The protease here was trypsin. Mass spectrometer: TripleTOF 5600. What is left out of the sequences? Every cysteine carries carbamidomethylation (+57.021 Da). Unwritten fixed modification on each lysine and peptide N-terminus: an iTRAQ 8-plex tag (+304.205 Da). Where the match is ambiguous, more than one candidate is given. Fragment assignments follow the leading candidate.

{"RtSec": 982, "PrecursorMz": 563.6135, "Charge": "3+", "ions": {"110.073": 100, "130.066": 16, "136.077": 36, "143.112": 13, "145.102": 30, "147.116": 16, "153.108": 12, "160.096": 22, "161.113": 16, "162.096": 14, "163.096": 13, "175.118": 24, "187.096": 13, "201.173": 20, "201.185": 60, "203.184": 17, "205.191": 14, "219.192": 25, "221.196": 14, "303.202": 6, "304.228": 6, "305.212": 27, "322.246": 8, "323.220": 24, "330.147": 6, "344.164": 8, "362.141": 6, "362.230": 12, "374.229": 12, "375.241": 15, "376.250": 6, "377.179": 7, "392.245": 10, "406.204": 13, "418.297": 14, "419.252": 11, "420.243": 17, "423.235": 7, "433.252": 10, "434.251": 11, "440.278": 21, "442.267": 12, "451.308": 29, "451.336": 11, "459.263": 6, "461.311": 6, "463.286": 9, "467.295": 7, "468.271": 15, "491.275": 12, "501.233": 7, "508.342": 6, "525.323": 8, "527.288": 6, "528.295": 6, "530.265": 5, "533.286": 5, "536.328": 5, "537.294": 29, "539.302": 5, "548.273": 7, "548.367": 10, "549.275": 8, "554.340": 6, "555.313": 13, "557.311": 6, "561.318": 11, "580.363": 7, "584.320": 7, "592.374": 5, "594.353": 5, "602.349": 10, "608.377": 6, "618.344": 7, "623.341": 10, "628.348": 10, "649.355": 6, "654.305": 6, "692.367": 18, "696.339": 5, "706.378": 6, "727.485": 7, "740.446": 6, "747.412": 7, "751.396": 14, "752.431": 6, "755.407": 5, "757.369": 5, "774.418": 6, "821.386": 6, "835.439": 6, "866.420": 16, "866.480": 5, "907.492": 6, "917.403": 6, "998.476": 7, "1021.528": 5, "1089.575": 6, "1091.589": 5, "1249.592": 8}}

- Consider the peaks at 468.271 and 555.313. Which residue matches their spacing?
  The gap comes to 87.042. The residue that fits is serine (S), residue mass 87.032.

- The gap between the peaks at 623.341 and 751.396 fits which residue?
  The separation is 128.055, consistent with glutamine (Q) at residue mass 128.059.

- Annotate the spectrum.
  110.073 is imm(H), 136.077 is imm(Y), 175.118 is y1, 305.212 is intact tag, 406.204 is y3-NH3, 423.235 is y3, 440.278 is a1, 468.271 is b1, 536.328 is y4, 537.294 is b2-H2O, 555.313 is b2, 623.341 is y5, 692.367 is b3, 751.396 is y6, 866.420 is y7, 1249.592 is b8-NH3

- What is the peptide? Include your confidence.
  YSHMDQSLFTR - 0.99

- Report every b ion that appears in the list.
  b1, b2 and b3.

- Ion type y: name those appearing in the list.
  y1, y3, y4, y5, y6 and y7.

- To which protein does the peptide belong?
  Intron-binding protein aquarius (Ahy_B02g059565, A0A445AGU3), residues 1170 to 1180; it is shared, with other genes numbering 1.

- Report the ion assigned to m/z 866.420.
  m/z 866.420 is y7: the last 7 residues (DQSLFTR), charge 1+.